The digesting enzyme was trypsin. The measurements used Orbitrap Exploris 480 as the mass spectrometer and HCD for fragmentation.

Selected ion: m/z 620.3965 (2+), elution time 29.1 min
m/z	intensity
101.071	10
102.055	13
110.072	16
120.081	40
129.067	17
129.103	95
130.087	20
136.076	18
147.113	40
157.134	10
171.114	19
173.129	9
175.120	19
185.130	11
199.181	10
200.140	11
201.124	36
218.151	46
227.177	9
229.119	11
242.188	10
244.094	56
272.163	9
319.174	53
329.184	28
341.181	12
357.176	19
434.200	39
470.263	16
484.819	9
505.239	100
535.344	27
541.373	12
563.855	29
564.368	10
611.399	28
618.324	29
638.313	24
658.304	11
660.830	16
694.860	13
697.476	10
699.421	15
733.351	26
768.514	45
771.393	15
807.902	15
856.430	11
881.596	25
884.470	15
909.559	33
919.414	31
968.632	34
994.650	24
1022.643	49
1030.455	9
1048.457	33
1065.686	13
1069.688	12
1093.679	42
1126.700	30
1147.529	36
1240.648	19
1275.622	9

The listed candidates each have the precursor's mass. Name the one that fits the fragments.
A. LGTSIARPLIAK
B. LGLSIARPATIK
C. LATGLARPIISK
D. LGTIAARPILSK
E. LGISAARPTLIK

Answer: A
Per candidate, the matched b and y ions number 18 for A, 7 for B, 5 for C, 10 for D and 7 for E.

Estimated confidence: confident, 99%
Ions assigned: 129.103 y1-H2O | 1022.643 b10 | 218.151 y2 | 768.514 y7 | 1093.679 b11 | 147.113 y1 | 201.124 y2-NH3 | 968.632 y9 | 909.559 b9 | 1126.700 y11 | 563.855 y11++ | 535.344 y10++ | 881.596 y8 | 994.650 a10 | 130.087 y1-NH3 | 171.114 b2 | 699.421 b7 | 1065.686 a11 | 341.181 b4-H2O | 1069.688 y10 | 541.373 y5 | 200.140 y2-H2O | 697.476 y6 | 484.819 y9++ | 272.163 b3